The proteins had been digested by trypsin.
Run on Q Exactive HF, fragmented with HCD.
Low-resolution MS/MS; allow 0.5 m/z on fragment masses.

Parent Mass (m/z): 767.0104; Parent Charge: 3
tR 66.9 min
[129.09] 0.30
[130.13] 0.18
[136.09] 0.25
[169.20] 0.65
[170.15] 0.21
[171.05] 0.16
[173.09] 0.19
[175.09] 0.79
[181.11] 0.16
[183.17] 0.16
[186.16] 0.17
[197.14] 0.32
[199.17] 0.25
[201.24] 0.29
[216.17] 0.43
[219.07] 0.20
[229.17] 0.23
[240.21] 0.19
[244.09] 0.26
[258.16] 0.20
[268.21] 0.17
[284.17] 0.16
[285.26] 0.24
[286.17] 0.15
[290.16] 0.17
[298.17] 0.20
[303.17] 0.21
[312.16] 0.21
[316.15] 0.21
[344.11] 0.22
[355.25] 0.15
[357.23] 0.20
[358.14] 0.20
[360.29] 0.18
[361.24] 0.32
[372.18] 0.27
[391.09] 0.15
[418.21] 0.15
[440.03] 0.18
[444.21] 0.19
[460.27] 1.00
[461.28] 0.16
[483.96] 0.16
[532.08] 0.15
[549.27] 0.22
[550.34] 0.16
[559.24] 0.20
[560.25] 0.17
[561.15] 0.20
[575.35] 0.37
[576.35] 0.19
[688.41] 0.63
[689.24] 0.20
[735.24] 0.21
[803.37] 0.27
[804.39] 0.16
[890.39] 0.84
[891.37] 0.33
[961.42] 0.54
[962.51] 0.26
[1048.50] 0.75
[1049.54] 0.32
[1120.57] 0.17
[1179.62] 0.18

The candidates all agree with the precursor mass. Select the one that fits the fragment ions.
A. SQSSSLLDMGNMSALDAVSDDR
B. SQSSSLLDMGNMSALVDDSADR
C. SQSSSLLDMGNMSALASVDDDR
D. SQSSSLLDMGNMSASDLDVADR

SQSSSLLDMGNMSASDLDVADR, labeled D.

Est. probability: 99%
Marked peaks: 175.09 is y1, 181.11 is y3^2, 216.17 is b2, 290.16 is y2, 303.17 is b3, 361.24 is y3, 372.18 is b4-18, 460.27 is y4, 461.28 is y4 isotope, 575.35 is y5, 688.41 is y6, 689.24 is y6 isotope, 803.37 is y7, 804.39 is y7 isotope, 890.39 is y8, 891.37 is y8 isotope, 961.42 is y9, 962.51 is y9 isotope, 1048.50 is y10, 1049.54 is y10 isotope, 1120.57 is b11, 1179.62 is y11